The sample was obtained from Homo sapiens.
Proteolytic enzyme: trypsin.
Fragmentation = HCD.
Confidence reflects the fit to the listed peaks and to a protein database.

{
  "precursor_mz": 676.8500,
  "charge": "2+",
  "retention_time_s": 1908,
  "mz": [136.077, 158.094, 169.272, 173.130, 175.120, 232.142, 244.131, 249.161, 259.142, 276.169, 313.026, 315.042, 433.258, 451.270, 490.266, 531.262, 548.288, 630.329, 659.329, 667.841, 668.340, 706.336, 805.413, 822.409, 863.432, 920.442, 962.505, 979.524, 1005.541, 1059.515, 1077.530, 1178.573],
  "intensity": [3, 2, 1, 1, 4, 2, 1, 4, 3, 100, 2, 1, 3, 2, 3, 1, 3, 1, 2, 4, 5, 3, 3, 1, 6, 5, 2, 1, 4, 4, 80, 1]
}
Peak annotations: 175.120 is y1 +R, 276.169 is y2 +T, 490.266 is y4 +VD, 706.336 is y6 +SE, 805.413 is y7 +V, 920.442 is y8 +D, 433.258 is b3 +YLR, 548.288 is b4 +D, 863.432 is b7 +VSE, 962.505 is b8 +V, 1077.530 is b9 +D, 1178.573 is b10 +T, 158.094 is y1-NH3, 531.262 is b4-NH3, 630.329 is b5-NH3, 1059.515 is b9-H2O, 249.161 is a2, 667.841 is prec-H2O++, 668.340 is prec-NH3++, 136.077 is Imm-Y
Proposed peptide: YLRDVSEVDTR
Chance of being right: 0.99
Mods: none; Theoretical neutral mass: 1351.6732 Da; Error: +9.1 ppm; Share of listed intensity explained: 91%; Residues whose order the peaks leave open: Y1-R3, S6-E7